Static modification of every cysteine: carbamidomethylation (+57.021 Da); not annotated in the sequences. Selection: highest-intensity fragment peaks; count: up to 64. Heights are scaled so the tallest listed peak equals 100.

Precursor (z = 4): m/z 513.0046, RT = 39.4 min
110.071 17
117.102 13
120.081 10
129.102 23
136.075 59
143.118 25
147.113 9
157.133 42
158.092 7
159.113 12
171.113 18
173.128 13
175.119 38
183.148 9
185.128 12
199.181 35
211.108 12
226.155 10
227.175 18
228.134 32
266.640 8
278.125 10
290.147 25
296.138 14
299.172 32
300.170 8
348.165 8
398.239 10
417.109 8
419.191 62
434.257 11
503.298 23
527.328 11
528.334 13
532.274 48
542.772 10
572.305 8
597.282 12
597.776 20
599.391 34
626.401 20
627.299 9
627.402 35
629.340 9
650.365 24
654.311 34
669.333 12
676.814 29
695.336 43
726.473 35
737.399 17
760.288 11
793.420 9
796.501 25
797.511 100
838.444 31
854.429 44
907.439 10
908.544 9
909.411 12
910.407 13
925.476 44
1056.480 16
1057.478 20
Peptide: IILHM(ox)KEDQTEYLEDR 90%
Backbone bonds with an ion: 6 of 15
Source protein: Heat shock protein HSP90 (HSP90, A0A125YVB7)
Organism: Toxoplasma gondii
Observed mass: 2047.989 Da
Assigned peaks:
- 110.07: imm H
- 136.08: imm Y
- 158.09: y1-NH3
- 175.12: y1
- 199.18: a2
- 227.18: b2
- 266.64: y4^2
- 290.15: y2
- 419.19: y3
- 532.27: y4
- 669.33: b11-NH3^2
- 695.34: y5
Further peaks fit a co-eluting peptide: VQAVVAPIAR [z=2] - b2 228.13, b3 299.17, b4 398.24, y5 527.33, y6 626.40, y8 796.50

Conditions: Sample organism: Toxoplasma gondii ME49. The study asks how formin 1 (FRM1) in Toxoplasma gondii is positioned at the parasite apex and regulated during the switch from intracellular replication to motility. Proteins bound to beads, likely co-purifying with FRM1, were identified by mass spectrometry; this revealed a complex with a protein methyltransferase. Sample details: strain: ME49; extract: in-gel tryptic digest. The peptides result from digestion with trypsin. The measurements were made on Orbitrap Eclipse.